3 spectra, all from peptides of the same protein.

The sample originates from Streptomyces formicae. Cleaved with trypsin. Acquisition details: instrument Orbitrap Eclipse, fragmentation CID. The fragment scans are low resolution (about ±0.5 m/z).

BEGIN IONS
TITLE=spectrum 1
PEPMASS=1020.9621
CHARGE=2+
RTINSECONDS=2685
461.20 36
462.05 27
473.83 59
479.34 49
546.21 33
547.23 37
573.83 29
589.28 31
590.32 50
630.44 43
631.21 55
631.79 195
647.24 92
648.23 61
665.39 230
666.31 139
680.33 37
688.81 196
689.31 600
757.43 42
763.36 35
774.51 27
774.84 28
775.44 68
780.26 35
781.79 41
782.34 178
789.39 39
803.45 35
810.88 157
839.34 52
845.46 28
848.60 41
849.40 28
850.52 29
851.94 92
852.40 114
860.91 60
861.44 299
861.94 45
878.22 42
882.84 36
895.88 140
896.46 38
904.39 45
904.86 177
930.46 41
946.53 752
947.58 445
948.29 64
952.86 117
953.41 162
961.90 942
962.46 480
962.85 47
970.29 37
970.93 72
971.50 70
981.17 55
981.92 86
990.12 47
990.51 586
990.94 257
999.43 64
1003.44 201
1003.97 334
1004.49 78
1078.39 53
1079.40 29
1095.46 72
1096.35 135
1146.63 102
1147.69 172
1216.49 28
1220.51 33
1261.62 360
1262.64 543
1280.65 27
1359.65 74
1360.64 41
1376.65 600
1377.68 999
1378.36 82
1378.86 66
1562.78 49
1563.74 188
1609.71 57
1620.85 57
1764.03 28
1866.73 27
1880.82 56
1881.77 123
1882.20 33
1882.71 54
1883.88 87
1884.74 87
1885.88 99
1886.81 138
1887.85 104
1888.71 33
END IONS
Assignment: (+304.21)-QRGQGDAEDDWGTSNT
Match probability: 99%
Peak annotations: 961.90 (b15^2), 946.53 (b6), 1376.65 (b10), 947.58 (b6 13C), 1261.62 (b9), 665.39 (y6), 688.81 (b10^2), 1146.63 (b8), 647.24 (y6-H2O), 1359.65 (b10-NH3), 1095.46 (y10), 999.43 (b7-H2O), 1078.39 (y10-NH3), 479.34 (y5), 1562.78 (b11), 757.43 (b4-NH3), 1360.64 (b10-NH3 13C), 461.20 (y5-H2O), 763.36 (y7-NH3), 780.26 (y7), 803.45 (a5), 589.28 (b2), 1079.40 (y10-NH3 13C), 774.51 (b4)

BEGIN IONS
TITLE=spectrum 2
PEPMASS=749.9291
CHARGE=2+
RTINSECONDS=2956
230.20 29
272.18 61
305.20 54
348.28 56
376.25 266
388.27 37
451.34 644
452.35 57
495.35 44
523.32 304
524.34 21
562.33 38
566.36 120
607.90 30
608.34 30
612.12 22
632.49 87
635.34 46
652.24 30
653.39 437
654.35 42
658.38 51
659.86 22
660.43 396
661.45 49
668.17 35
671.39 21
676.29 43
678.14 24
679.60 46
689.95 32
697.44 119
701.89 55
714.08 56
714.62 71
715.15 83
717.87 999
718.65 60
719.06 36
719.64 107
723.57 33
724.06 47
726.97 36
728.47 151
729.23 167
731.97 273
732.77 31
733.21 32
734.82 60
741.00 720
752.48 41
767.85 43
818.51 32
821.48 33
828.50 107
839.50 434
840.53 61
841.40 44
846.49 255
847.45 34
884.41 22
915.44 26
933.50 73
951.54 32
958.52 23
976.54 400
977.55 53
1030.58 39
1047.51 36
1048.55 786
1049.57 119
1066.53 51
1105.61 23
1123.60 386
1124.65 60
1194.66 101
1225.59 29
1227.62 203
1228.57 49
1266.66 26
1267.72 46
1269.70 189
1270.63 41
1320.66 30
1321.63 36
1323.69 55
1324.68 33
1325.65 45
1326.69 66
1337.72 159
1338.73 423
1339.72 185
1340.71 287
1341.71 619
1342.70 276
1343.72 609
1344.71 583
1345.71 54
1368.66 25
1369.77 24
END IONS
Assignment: (+304.21)-AFHSVSDK(+304.21)
Match probability: 99%
Peak annotations: 1048.55 (b7), 741.00 (parent-H2O^2), 451.34 (y1), 653.39 (y3), 839.50 (y5), 976.54 (y6), 660.43 (b3), 1123.60 (y7), 523.32 (b2), 376.25 (b1), 846.49 (b5), 566.36 (y2), 1049.57 (b7 13C), 828.50 (b5-H2O), 632.49 (a3), 933.50 (b6), 840.53 (y5 13C), 1124.65 (y7 13C), 452.35 (y1 13C), 348.28 (a1), 977.55 (y6 13C), 661.45 (b3 13C), 635.34 (y3-H2O), 495.35 (a2), 654.35 (y3 13C), 752.48 (y4), 1030.58 (b7-H2O), 562.33 (y7^2), 847.45 (b5 13C), 821.48 (y5-H2O), 818.51 (a5), 915.44 (b6-H2O), 1105.61 (y7-H2O), 958.52 (y6-H2O), 524.34 (b2 13C)

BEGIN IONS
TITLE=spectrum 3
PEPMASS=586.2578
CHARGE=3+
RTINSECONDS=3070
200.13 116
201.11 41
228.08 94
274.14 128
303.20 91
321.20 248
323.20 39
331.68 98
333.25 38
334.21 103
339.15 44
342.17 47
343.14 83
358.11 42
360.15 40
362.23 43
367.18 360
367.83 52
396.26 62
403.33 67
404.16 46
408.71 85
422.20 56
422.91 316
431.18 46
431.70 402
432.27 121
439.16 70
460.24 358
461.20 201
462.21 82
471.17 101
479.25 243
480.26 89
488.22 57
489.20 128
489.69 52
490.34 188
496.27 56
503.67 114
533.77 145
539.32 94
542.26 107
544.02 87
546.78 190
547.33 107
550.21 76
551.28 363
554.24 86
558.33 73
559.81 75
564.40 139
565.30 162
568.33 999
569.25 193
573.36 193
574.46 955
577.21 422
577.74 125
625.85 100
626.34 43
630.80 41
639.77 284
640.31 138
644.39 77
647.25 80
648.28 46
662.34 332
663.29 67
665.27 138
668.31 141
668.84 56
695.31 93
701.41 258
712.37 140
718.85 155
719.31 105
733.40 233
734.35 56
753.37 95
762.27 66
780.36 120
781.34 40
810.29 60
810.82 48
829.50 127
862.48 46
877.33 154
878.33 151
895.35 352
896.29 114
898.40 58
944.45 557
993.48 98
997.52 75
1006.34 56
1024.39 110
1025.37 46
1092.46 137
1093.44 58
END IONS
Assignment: (+304.21)-GQGDAEDDWGTSNT
Match probability: 99%
Peak annotations: 431.70 (b6^2), 367.18 (b5^2), 895.35 (y8), 662.34 (b4), 639.77 (b9^2), 321.20 (y3), 479.25 (y5), 733.40 (b5), 546.78 (b8^2), 490.34 (b2), 718.85 (b11^2), 668.31 (b10^2), 665.27 (y6), 1092.46 (b8), 489.20 (b7^2), 780.36 (y7), 896.29 (y8 13C), 1024.39 (y9), 547.33 (b3), 334.21 (a1), 753.37 (b12-H2O^2), 303.20 (y3-H2O), 480.26 (y5 13C), 644.39 (b4-H2O), 663.29 (b4 13C), 1093.44 (b8 13C), 734.35 (b5 13C), 422.20 (y4), 862.48 (b6), 1025.37 (y9 13C), 362.23 (b1), 630.80 (b9-H2O^2), 781.34 (y7 13C)

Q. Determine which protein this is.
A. Uncharacterized protein (KY5_2520, A0A291Q7L0).

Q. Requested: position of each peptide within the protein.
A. AFHSVSDK (60-67), QRGQGDAEDDWGTSNT (85-100), GQGDAEDDWGTSNT (87-100).

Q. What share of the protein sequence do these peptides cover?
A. Out of 100 residues, 24; that is 24%.